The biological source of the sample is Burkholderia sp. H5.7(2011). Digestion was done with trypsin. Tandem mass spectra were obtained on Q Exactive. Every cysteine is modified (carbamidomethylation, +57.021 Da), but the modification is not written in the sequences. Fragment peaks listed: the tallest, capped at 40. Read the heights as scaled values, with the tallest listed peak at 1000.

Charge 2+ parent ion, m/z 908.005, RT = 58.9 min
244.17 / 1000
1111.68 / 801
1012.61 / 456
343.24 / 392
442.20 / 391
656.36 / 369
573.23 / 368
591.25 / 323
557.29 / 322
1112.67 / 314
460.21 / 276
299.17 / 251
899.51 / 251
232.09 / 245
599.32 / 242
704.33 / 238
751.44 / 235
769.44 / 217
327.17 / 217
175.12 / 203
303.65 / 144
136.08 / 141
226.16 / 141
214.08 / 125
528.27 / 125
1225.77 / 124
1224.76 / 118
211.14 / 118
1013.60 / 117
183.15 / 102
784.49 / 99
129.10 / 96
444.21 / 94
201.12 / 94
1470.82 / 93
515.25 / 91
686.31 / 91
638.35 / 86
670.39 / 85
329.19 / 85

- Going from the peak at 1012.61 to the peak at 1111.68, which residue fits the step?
  Spacing 99.07 -> valine (V), residue mass 99.07.

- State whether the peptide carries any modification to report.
  No, there is none to report.

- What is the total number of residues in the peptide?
  18 residues in total.

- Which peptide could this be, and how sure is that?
  SGSIDMIVIDSVAALVPK [99%]

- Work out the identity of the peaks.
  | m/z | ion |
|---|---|
| 129.10 | y1-H2O |
| 201.12 | SI internal |
| 214.08 | b3-H2O |
| 226.16 | y2-H2O |
| 232.09 | b3 |
| 244.17 | y2 |
| 327.17 | b4-H2O |
| 329.19 | SVAA internal |
| 343.24 | y3 |
| 442.20 | b5-H2O |
| 460.21 | b5 |
| 573.23 | b6-H2O |
| 591.25 | b6 |
| 686.31 | b7-H2O |
| 704.33 | b7 |
| 784.49 | y8 |
| 899.51 | y9 |
| 1012.61 | y10 |
| 1111.68 | y11 |
| 1224.76 | y12 |
| 1225.77 | y12 iso1 |
| 1470.82 | y14 |

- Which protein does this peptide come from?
  Protein RecA (recA, P0C7V2, Burkholderia cepacia), residues 135 to 152; it is shared, with other genes numbering 8.

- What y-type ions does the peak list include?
  y2, y3, y8, y9, y10, y11, y12 and y14.